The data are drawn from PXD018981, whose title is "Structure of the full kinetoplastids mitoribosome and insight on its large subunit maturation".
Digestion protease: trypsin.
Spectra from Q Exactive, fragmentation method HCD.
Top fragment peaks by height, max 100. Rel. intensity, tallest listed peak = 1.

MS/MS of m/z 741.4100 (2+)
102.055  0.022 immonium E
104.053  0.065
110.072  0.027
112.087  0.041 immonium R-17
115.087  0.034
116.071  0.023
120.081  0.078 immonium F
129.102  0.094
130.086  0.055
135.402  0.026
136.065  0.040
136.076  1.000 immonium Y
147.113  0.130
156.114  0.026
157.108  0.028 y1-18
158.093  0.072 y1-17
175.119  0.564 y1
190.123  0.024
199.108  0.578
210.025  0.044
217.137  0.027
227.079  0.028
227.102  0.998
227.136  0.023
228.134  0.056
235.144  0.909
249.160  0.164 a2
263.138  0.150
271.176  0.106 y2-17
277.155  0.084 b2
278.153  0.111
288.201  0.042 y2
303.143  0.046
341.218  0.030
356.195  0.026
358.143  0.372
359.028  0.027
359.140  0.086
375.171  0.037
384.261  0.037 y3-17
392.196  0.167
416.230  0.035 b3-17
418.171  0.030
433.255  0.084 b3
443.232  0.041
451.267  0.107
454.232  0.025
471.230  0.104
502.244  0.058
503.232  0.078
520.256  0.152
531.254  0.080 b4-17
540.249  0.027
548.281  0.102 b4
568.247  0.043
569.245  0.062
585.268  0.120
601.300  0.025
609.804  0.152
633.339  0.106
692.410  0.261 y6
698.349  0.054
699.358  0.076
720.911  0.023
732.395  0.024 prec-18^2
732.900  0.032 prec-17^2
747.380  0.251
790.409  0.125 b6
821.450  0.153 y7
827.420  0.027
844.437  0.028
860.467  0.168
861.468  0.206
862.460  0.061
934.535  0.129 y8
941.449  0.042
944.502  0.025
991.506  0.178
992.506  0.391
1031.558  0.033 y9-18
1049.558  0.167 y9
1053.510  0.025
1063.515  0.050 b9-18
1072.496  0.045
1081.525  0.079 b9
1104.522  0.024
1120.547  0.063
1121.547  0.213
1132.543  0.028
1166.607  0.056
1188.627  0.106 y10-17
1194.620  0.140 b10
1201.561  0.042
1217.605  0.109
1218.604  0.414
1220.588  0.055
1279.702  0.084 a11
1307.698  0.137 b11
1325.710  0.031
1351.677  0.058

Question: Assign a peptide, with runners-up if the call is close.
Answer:
1) IYRDIEGFSLLR - firm, 99%
Apparently also in the isolation window: YVPEMLNIQNMK (2+, m/z 740.37): y1 147.113, b2 263.138, y2 278.153, y3 392.196, y4 520.256, y5 633.339, y6 747.380, y7 860.467, y8 991.506, y9 1120.547, y10 1217.605